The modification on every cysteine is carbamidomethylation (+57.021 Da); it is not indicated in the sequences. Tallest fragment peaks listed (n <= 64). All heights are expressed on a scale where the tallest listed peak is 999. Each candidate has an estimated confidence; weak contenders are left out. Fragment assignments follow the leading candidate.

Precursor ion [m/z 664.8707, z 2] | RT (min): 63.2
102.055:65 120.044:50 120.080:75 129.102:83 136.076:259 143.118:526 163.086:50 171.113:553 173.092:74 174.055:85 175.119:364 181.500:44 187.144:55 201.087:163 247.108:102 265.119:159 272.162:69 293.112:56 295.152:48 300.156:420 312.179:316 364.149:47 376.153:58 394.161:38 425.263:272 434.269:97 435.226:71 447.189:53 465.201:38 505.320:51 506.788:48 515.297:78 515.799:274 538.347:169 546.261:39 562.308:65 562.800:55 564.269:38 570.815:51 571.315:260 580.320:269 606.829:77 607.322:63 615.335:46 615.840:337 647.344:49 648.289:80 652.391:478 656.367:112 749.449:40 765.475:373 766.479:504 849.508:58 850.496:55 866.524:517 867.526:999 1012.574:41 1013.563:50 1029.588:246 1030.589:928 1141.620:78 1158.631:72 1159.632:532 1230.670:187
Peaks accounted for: b2 at 171.113 | a2 at 143.118 | y7 at 866.524 | y5 at 652.391 | b3 at 300.156 | y6 at 765.475 | y1 at 175.119 | y2 at 312.179 | y3 at 425.263 | imm. Y at 136.076 | y8 at 1029.588 | y4 at 538.347 | internal-AE at 201.087 | internal-YT at 265.119 | internal-YT-18 at 247.108 | y8^2 at 515.297 | y10-17^2 at 606.829 | internal-AE-28 at 173.092 | y9 at 1158.631 | a3 at 272.162 | imm. E at 102.055 | internal-EYT-18 at 376.153 | internal-EY at 293.112 | y9-18^2 at 570.815 | y8-17^2 at 506.788 | y2-17 at 295.152 | internal-AEY at 364.149 | y10^2 at 615.335 | b5-18 at 546.261 | internal-EYT at 394.161 | internal-AEYT at 465.201 | b5 at 564.269
ID: VAEYTLNLLHR [0.99]
Theoretical neutral mass: 1327.7248 Da | Bond coverage: 10 of 10 | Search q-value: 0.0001

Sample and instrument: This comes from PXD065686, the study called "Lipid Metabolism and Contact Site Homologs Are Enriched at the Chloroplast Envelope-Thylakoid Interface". Organism of origin: Lathyrus oleraceus. The sample: material: chloroplast membrane fraction; extract: sucrose gradient membrane fraction, in-gel tryptic digest. The peptides result from digestion with trypsin. The instrument was Orbitrap Eclipse.